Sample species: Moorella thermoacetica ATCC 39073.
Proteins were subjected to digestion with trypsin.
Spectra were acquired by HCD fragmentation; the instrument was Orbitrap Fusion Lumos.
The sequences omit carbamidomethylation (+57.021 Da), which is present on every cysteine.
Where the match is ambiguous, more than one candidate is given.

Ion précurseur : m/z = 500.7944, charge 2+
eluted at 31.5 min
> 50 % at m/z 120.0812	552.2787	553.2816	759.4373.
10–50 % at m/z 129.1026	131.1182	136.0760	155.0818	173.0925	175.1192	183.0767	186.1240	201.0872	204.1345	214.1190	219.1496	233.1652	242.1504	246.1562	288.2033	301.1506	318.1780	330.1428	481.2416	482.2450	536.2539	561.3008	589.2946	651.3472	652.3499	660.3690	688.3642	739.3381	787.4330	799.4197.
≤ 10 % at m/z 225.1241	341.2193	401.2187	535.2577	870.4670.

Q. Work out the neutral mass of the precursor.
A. 999.574 Da = 2 × (m/z − 1.00728).

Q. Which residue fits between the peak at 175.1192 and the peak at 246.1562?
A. Difference 71.0370, in line with alanine (A) (residue mass 71.0371).

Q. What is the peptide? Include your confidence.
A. LQVVVTDAR
ID confidence: 99%
Alternative assignments: nothing close

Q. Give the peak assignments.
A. {"y1": 175.1192, "y2": 246.1562, "y5": 561.3008, "y6": 660.3690, "y7": 759.4373, "b2": 242.1504, "b3": 341.2193, "y8-NH3": 870.4670, "b2-NH3": 225.1241}
Probable second peptide in the scan: EAFVAYNGK, charge 2, m/z 499.75; its peaks: b2 201.0872, y2 204.1345, y3 318.1780, y4 481.2416, y5 552.2787, y6 651.3472